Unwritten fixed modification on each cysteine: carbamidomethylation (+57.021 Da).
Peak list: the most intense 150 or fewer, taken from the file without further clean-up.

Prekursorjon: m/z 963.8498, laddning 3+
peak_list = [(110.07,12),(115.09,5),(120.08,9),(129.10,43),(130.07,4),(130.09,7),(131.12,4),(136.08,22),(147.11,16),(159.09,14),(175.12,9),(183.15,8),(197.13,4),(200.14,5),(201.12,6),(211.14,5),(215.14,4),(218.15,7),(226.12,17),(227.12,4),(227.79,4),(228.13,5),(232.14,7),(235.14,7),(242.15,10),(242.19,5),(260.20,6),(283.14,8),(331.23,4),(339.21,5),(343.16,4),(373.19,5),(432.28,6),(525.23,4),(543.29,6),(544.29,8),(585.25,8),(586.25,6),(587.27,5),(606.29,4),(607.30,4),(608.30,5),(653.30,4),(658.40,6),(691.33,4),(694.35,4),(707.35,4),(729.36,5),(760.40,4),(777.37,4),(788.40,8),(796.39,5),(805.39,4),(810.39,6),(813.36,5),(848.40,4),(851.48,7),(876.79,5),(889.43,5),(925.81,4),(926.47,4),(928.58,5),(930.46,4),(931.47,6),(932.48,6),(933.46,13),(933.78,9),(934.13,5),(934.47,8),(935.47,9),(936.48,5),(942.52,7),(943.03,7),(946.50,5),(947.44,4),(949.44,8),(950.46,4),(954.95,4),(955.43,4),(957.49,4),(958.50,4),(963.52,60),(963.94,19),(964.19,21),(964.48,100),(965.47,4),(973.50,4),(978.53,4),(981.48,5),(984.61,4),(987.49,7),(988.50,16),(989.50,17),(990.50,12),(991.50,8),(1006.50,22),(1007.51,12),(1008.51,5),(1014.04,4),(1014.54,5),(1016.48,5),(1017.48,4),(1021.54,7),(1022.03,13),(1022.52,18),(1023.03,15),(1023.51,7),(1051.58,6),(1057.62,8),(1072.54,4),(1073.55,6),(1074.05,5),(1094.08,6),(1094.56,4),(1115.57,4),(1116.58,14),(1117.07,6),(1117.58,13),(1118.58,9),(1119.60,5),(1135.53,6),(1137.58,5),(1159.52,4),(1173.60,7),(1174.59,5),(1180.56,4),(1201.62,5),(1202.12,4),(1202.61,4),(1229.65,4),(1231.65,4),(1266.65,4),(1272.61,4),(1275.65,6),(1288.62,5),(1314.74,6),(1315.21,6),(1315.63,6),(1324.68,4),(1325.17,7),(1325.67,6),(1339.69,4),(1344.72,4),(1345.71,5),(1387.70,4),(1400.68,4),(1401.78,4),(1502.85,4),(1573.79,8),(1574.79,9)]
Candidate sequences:
- KLGESCIFAPANVTSEKEIQAALTLAK [99%]
Molecular formula: C127H213N33O41S | Error: -1.4 ppm | Intensity explained: 27% | Backbone bonds with an ion: 16 of 26 | From protein: 3-hydroxyacyl-CoA dehydrogenase type-2 (Hsd17b10, O08756) | Measured neutral mass: 2888.528 Da | Order taken from the database: K1-L2, G3-E4, S5-I7, P10-A11, S15-K17, I19-A21, A22-L23
Assigned peaks: 147.11 is y1, 218.15 is y2, 331.23 is y3, 432.28 is y4, 928.58 is y9, 1057.62 is y10, 1401.78 is y13, 1502.85 is y14, 942.52 is y18^2, 1051.58 is y20^2, 1231.65 is y23^2, 1324.68 is y25^2, 242.19 is b2, 788.40 is b7, 935.47 is b8, 1006.50 is b9, 1174.59 is b11, 1288.62 is b12, 1387.70 is b13, 694.35 is b13^2, 981.48 is b18^2, 1137.58 is b21^2, 1229.65 is b23^2, 129.10 is y1-H2O, 130.09 is y1-NH3, 200.14 is y2-H2O, 201.12 is y2-NH3, 988.50 is b9-H2O, 760.40 is a7, 283.14 is int. PAN, 120.08 is imm F, 936.48 is b8 M+1, 943.03 is y18^2 M+1, 989.50 is b9-H2O M+1, 990.50 is b9-H2O M+2, 991.50 is b9-H2O M+3, 1007.51 is b9 M+1, 1008.51 is b9 M+2, 1325.17 is y25^2 M+1, 1325.67 is y25^2 M+2

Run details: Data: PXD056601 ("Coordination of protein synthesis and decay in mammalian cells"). Biological source: Mus musculus. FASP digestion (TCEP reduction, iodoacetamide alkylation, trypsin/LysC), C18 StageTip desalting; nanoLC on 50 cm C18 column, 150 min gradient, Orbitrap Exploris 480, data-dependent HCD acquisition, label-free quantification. Proteins were proteolysed with trypsin. The fragmentation method was HCD, and the measurements were made on Orbitrap Exploris 480.